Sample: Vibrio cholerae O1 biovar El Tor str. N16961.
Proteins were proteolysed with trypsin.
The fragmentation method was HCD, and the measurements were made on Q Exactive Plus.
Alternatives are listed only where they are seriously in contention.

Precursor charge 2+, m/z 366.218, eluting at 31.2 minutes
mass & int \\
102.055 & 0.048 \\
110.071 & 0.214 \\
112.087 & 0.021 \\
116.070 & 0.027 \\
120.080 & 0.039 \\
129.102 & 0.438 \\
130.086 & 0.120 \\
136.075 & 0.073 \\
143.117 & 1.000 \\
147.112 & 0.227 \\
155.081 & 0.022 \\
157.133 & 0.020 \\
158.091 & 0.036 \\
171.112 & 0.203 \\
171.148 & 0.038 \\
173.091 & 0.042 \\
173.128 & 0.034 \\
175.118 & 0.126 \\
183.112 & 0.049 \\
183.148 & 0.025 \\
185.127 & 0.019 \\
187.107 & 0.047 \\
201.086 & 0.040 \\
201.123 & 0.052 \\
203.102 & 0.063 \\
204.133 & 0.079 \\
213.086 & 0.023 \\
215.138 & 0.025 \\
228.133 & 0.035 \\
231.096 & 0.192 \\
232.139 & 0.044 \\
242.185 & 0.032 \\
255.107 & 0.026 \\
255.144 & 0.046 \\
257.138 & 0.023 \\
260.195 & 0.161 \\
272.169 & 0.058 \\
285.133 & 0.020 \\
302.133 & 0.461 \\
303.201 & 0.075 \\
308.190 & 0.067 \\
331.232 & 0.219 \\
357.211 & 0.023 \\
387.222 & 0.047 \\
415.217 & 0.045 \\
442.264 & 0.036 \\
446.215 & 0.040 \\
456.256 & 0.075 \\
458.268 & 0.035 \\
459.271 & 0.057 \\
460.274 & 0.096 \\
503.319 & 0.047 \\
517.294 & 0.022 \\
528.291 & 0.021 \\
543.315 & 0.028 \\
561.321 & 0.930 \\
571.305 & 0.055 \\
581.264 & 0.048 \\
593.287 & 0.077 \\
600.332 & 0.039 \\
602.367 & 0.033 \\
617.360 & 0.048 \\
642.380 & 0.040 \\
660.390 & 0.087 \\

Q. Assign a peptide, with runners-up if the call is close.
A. AVTEALK
Estimated confidence: almost certain, 99%

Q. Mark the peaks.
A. 102.055 immonium E; 129.102 y1-H2O; 130.086 y1-NH3; 143.117 a2; 147.112 y1; 157.133 internal AL-CO; 171.112 b2; 173.091 internal EA-CO; 173.128 internal VT-CO; 183.112 internal VT-H2O; 185.127 internal AL; 201.086 internal EA; 201.123 internal VT; 203.102 internal TE-CO; 213.086 internal TE-H2O; 231.096 internal TE; 242.185 y2-H2O; 260.195 y2; 302.133 internal TEA; 331.232 y3; 357.211 precursor-H2O++; 415.217 internal TEAL; 442.264 y4-H2O; 460.274 y4; 543.315 y5-H2O; 561.321 y5; 642.380 y6-H2O; 660.390 y6

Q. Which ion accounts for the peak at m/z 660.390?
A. Peak m/z 660.390 -> y6: the last 6 residues (VTEALK), charge 1+.

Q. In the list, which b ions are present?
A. b2.